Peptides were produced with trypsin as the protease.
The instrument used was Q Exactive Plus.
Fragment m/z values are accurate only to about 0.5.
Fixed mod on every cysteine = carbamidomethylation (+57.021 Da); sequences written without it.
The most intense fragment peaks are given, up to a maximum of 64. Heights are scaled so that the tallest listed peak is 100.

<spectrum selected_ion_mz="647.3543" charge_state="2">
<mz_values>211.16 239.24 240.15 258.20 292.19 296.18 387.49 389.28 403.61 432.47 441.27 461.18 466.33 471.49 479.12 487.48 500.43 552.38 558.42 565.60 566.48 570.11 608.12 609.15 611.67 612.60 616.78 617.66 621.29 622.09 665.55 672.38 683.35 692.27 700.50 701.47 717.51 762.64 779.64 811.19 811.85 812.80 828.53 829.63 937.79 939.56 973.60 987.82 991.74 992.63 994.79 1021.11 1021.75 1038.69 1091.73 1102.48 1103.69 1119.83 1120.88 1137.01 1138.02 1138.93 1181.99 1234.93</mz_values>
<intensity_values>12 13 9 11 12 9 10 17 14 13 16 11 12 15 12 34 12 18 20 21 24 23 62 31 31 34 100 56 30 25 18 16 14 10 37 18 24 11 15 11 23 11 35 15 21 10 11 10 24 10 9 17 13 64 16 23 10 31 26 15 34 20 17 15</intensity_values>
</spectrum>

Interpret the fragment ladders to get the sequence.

The neutral mass is 1292.694 Da for the 2+ precursor at m/z 647.3543.

Starting from water plus a proton (19.018), the y series reads from the C-terminus:
y(n) 466.33: +447.31 = residues left unassigned
y(n) 665.55: +199.22 = a gap, perhaps A + K/Q
y(n) 779.64: +114.09 = N
y(n) 937.79: +158.15 = a gap, perhaps A + S, or G + T
y(n) 1038.69: +100.90 = T
y(n) 1138.02: +99.33 = V
Gap from the last y ion to MH+: 155.68 = R

b series, N-terminal residue first, counted from a proton (1.007):
b(n) 700.50: +699.49 = residues left unassigned
b(n) 828.53: +128.03 = K/Q
b(n) 991.74: +163.21 = Y
b(n) 1119.83: +128.09 = K/Q
Subtracting water and the last b ion from MH+: 155.86 = R

Between the cleavages of b 700.50 and y 665.55, by the precursor mass: 71.34 = A

Putting the steps together: RVT{158.15}NA(K/Q)Y(K/Q)R. This is not a full sequence.

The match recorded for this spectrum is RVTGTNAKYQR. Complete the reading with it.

The gap of 158.15 is GT, calculated 158.069.
Calculated mass 1292.695 Da; observed 1292.694 Da.

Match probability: 99%
Peak assignments:
b2-17 239.24
y3 466.33
y5 665.55
b7 700.50
b7+i 701.47
y6-17 762.64
y6 779.64
b8 828.53
b8+i 829.63
y8 937.79
b9-18 973.60
b9 991.74
b9+i 992.63
y9-17 1021.75
y9 1038.69
b10 1119.83
b10+i 1120.88
y10 1138.02
y10+i 1138.93